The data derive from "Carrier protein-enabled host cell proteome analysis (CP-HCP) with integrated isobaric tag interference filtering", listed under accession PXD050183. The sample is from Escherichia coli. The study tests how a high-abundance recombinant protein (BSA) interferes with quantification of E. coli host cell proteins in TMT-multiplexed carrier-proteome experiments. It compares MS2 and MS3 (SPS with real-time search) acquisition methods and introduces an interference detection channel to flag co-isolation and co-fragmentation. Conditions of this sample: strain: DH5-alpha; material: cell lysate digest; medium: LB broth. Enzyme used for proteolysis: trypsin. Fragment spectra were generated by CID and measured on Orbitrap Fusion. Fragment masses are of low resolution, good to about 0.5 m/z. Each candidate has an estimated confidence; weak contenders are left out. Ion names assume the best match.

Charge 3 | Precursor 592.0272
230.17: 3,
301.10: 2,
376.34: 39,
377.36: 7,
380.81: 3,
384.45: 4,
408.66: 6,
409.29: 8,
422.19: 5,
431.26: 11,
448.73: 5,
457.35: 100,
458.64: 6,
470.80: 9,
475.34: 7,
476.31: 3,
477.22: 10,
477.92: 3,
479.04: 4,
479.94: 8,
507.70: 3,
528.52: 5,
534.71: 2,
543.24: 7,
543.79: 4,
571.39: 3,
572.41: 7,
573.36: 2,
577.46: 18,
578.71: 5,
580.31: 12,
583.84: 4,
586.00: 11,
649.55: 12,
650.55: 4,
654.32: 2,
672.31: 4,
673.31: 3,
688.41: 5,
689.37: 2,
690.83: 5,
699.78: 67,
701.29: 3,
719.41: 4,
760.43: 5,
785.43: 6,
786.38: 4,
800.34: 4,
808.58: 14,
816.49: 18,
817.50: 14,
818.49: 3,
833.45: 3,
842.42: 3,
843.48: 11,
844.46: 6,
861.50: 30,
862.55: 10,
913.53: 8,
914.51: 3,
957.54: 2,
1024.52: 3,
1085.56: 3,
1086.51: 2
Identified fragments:
376.34	y1+
477.22	y2+
719.41	y4+
816.49	y5+
913.53	y6+
457.35	y6++
760.43	b5+
861.50	b6+
431.26	b6++
479.94	b7++
649.55	b10++
699.78	b11++
843.48	b6-H2O+
470.80	b7-H2O++
586.00	parent-H2O+++
377.36	y1+ 13C
862.55	b6+ 13C
914.51	y6+ 13C
Candidate peptides:
* [+229.1629]-RGFAVTPPELTK[+229.1629], good
Mods: a TMT 6/10/11-plex tag on the N-terminus and a TMT 6/10/11-plex tag on K12
Molecular formula: C76[13C]8H138N18[15N]2O21
Monoisotopic mass: 1773.0554 Da
Mass error: +2.4 ppm
Intensity explained: 61%
Bond coverage: 6 of 11
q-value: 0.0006
From protein: 2,3-bisphosphoglycerate-dependent phosphoglycerate mutase (gpmA, P62709)
Location: 117-128
Protein's organism: Escherichia coli
Observed mass: 1773.060 Da